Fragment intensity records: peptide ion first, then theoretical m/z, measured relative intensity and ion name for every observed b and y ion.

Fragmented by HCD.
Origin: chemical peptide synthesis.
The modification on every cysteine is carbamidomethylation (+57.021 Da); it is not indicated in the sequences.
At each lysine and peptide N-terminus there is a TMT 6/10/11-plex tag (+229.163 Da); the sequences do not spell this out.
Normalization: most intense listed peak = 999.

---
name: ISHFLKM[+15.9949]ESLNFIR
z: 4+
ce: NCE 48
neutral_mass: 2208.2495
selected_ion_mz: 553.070
data:
- {mass_to_charge: 175.119, I: 420, label: "y1"}
- {mass_to_charge: 284.176, I: 400, label: "b3^2"}
- {mass_to_charge: 288.203, I: 80, label: "y2"}
- {mass_to_charge: 343.254, I: 480, label: "b1"}
- {mass_to_charge: 357.710, I: 130, label: "b4^2"}
- {mass_to_charge: 395.590, I: 100, label: "b6^3"}
- {mass_to_charge: 414.252, I: 20, label: "b5^2"}
- {mass_to_charge: 430.286, I: 999, label: "b2"}
- {mass_to_charge: 435.271, I: 90, label: "y3"}
- {mass_to_charge: 549.314, I: 230, label: "y4"}
- {mass_to_charge: 567.345, I: 659, label: "b3"}
- {mass_to_charge: 592.881, I: 30, label: "b6^2"}
- {mass_to_charge: 662.398, I: 80, label: "y5"}
- {mass_to_charge: 714.414, I: 50, label: "b4"}
- {mass_to_charge: 749.430, I: 140, label: "y6"}
- {mass_to_charge: 827.498, I: 20, label: "b5"}
- {mass_to_charge: 878.473, I: 60, label: "y7"}

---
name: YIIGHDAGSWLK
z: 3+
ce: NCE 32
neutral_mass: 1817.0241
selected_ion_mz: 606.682
data:
- {mass_to_charge: 376.276, I: 480, label: "y1"}
- {mass_to_charge: 407.245, I: 190, label: "b5^2"}
- {mass_to_charge: 464.758, I: 999, label: "b6^2"}
- {mass_to_charge: 489.360, I: 470, label: "y2"}
- {mass_to_charge: 500.277, I: 330, label: "b7^2"}
- {mass_to_charge: 506.318, I: 120, label: "b2"}
- {mass_to_charge: 528.787, I: 340, label: "b8^2"}
- {mass_to_charge: 571.811, I: 50, label: "y8^2"}
- {mass_to_charge: 572.303, I: 270, label: "b9^2"}
- {mass_to_charge: 600.322, I: 60, label: "y9^2"}
- {mass_to_charge: 619.402, I: 130, label: "b3"}
- {mass_to_charge: 665.343, I: 60, label: "b10^2"}
- {mass_to_charge: 675.439, I: 340, label: "y3"}
- {mass_to_charge: 676.423, I: 440, label: "b4"}
- {mass_to_charge: 721.885, I: 30, label: "b11^2"}
- {mass_to_charge: 762.471, I: 200, label: "y4"}
- {mass_to_charge: 813.482, I: 50, label: "b5"}
- {mass_to_charge: 819.493, I: 390, label: "y5"}
- {mass_to_charge: 890.530, I: 230, label: "y6"}
- {mass_to_charge: 928.509, I: 30, label: "b6"}
- {mass_to_charge: 1005.557, I: 160, label: "y7"}
- {mass_to_charge: 1056.568, I: 30, label: "b8"}
- {mass_to_charge: 1143.600, I: 10, label: "b9"}

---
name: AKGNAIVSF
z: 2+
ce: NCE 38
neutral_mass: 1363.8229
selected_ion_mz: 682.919
data:
- {mass_to_charge: 166.086, I: 50, label: "y1"}
- {mass_to_charge: 253.118, I: 100, label: "y2"}
- {mass_to_charge: 301.207, I: 20, label: "b1"}
- {mass_to_charge: 415.268, I: 200, label: "b4^2"}
- {mass_to_charge: 450.787, I: 909, label: "b5^2"}
- {mass_to_charge: 507.329, I: 999, label: "b6^2"}
- {mass_to_charge: 556.863, I: 480, label: "b7^2"}
- {mass_to_charge: 600.379, I: 150, label: "b8^2"}
- {mass_to_charge: 829.530, I: 30, label: "b4"}
- {mass_to_charge: 900.567, I: 60, label: "b5"}
- {mass_to_charge: 1013.651, I: 50, label: "b6"}
- {mass_to_charge: 1112.719, I: 10, label: "b7"}

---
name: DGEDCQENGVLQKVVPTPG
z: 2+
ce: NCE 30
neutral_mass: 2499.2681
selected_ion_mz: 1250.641
data:
- {mass_to_charge: 173.092, I: 120, label: "y2"}
- {mass_to_charge: 345.197, I: 70, label: "b1"}
- {mass_to_charge: 371.193, I: 50, label: "y4"}
- {mass_to_charge: 470.261, I: 30, label: "y5"}
- {mass_to_charge: 531.261, I: 30, label: "b3"}
- {mass_to_charge: 646.288, I: 120, label: "b4"}
- {mass_to_charge: 806.319, I: 10, label: "b5"}
- {mass_to_charge: 926.587, I: 20, label: "y7"}
- {mass_to_charge: 934.377, I: 20, label: "b6"}
- {mass_to_charge: 966.480, I: 240, label: "b13^2"}
- {mass_to_charge: 1016.015, I: 509, label: "b14^2"}
- {mass_to_charge: 1054.646, I: 20, label: "y8"}
- {mass_to_charge: 1063.420, I: 30, label: "b7"}
- {mass_to_charge: 1065.549, I: 999, label: "b15^2"}
- {mass_to_charge: 1114.075, I: 20, label: "b16^2"}
- {mass_to_charge: 1164.599, I: 180, label: "b17^2"}
- {mass_to_charge: 1167.730, I: 20, label: "y9"}
- {mass_to_charge: 1177.463, I: 20, label: "b8"}
- {mass_to_charge: 1234.484, I: 10, label: "b9"}
- {mass_to_charge: 1333.553, I: 30, label: "b10"}
- {mass_to_charge: 1446.637, I: 20, label: "b11"}
- {mass_to_charge: 1574.695, I: 10, label: "b12"}

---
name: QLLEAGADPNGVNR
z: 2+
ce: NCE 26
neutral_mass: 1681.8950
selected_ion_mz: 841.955
data:
- {mass_to_charge: 175.119, I: 20, label: "y1"}
- {mass_to_charge: 358.229, I: 90, label: "b1"}
- {mass_to_charge: 471.313, I: 70, label: "b2"}
- {mass_to_charge: 584.397, I: 80, label: "b3"}
- {mass_to_charge: 656.347, I: 999, label: "y6"}
- {mass_to_charge: 713.440, I: 90, label: "b4"}
- {mass_to_charge: 771.374, I: 10, label: "y7"}
- {mass_to_charge: 784.477, I: 60, label: "b5"}
- {mass_to_charge: 899.433, I: 40, label: "y9"}
- {mass_to_charge: 912.535, I: 30, label: "b7"}
- {mass_to_charge: 970.470, I: 60, label: "y10"}
- {mass_to_charge: 1027.562, I: 709, label: "b8"}
- {mass_to_charge: 1099.513, I: 50, label: "y11"}
- {mass_to_charge: 1212.597, I: 40, label: "y12"}
- {mass_to_charge: 1325.681, I: 40, label: "y13"}
- {mass_to_charge: 1508.791, I: 10, label: "b13"}

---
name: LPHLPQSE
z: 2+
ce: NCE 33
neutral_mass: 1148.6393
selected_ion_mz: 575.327
data:
- {mass_to_charge: 148.060, I: 20, label: "y1"}
- {mass_to_charge: 235.092, I: 40, label: "y2"}
- {mass_to_charge: 343.254, I: 360, label: "b1"}
- {mass_to_charge: 345.729, I: 190, label: "b4^2"}
- {mass_to_charge: 363.151, I: 60, label: "y3"}
- {mass_to_charge: 394.255, I: 80, label: "b5^2"}
- {mass_to_charge: 440.307, I: 50, label: "b2"}
- {mass_to_charge: 458.284, I: 290, label: "b6^2"}
- {mass_to_charge: 460.204, I: 949, label: "y4"}
- {mass_to_charge: 501.800, I: 60, label: "b7^2"}
- {mass_to_charge: 573.288, I: 90, label: "y5"}
- {mass_to_charge: 577.366, I: 709, label: "b3"}
- {mass_to_charge: 690.450, I: 999, label: "b4"}
- {mass_to_charge: 807.400, I: 20, label: "y7"}

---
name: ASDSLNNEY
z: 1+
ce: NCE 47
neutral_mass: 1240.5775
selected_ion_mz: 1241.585
data:
- {mass_to_charge: 182.081, I: 20, label: "y1"}
- {mass_to_charge: 301.207, I: 270, label: "b1"}
- {mass_to_charge: 388.239, I: 150, label: "b2"}
- {mass_to_charge: 503.266, I: 999, label: "b3"}
- {mass_to_charge: 590.298, I: 150, label: "b4"}
- {mass_to_charge: 703.382, I: 10, label: "b5"}
- {mass_to_charge: 817.425, I: 10, label: "b6"}